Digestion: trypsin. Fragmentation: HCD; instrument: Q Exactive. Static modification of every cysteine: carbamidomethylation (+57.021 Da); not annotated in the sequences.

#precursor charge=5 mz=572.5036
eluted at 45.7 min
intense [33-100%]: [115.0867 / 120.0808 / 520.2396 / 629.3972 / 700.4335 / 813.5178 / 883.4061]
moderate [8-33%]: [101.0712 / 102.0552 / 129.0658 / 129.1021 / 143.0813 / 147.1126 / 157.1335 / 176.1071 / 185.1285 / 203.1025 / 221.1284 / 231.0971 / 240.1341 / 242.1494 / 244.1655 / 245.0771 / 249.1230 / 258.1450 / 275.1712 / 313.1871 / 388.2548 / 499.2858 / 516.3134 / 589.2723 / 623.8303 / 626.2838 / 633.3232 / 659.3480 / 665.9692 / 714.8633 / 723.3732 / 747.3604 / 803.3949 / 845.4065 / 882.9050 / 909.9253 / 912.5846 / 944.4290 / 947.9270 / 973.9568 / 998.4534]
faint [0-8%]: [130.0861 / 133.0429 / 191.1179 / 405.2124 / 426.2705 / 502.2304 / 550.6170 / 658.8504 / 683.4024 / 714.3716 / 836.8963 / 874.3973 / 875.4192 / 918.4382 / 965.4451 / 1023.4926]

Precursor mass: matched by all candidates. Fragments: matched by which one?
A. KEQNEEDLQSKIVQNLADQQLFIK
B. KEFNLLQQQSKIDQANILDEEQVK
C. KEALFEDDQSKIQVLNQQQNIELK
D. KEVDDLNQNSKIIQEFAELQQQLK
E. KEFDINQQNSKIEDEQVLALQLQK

E: KEFDINQQNSKIEDEQVLALQLQK. Matched b and y ions per candidate: 2 for A, 4 for B, 3 for C, 4 for D and 19 for E.

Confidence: 99%
Labelled peaks: 101.0712 = immonium Q, 102.0552 = immonium E, 120.0808 = immonium F, 129.1021 = y1-H2O, 130.0861 = y1-NH3, 147.1126 = y1, 157.1335 = internal LA-CO, 185.1285 = internal LA, 240.1341 = b2-H2O, 242.1494 = internal LQ, 245.0771 = internal ED, 258.1450 = b2, 275.1712 = y2, 313.1871 = internal ALQ, 388.2548 = y3, 405.2124 = b3, 426.2705 = internal LALQ, 499.2858 = y4-NH3, 502.2304 = b4-H2O, 516.3134 = y4, 520.2396 = b4, 629.3972 = y5, 633.3232 = b5, 683.4024 = y6-NH3, 700.4335 = y6, 714.3716 = b12-H2O++, 714.8633 = b12-NH3++, 723.3732 = b12++, 747.3604 = b6, 813.5178 = y7, 836.8963 = b14-NH3++, 845.4065 = b14++, 875.4192 = b7, 909.9253 = b15++, 912.5846 = y8, 965.4451 = b16-NH3++, 973.9568 = b16++, 1023.4926 = b17++